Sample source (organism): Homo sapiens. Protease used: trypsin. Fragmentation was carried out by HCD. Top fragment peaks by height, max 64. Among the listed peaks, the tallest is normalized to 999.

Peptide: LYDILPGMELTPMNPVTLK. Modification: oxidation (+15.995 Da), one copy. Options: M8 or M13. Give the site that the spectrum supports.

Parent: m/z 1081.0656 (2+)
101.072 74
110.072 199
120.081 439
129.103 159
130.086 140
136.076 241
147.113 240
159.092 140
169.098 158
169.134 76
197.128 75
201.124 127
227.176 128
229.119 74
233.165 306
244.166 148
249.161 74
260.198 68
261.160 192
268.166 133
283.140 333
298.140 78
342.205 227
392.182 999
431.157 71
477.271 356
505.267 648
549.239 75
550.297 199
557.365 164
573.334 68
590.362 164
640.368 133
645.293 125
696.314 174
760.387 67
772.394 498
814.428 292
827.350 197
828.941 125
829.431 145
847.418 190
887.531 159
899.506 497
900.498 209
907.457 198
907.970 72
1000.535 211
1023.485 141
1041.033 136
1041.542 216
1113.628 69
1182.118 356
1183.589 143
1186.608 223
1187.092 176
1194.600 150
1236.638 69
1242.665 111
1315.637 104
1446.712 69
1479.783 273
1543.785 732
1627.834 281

Assigned site M8: LYDILPGM[Oxidation]ELTPMNPVTLK. Judged by y8 at 899.506, y9 at 1000.535 and y11 at 1242.665, the fit is to M8 and not to M13.

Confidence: firm
Annotation:
m/z 129.10: y1-H2O
m/z 130.09: y1-NH3
m/z 136.08: imm. Y
m/z 147.11: y1
m/z 249.16: a2
m/z 260.20: y2
m/z 268.17: int(LPG)
m/z 342.21: int(DIL)
m/z 392.18: b3
m/z 431.16: int(PGM[Oxidation]E)
m/z 477.27: a4
m/z 505.27: b4
m/z 557.37: y5
m/z 645.29: int(PGM[Oxidation]ELT)
m/z 772.39: y14^2+
m/z 828.94: y15^2+
m/z 899.51: y8
m/z 1000.54: y9
m/z 1113.63: y10
m/z 1242.67: y11
m/z 1446.71: y13
m/z 1479.78: y14-CH4SO
m/z 1543.79: y14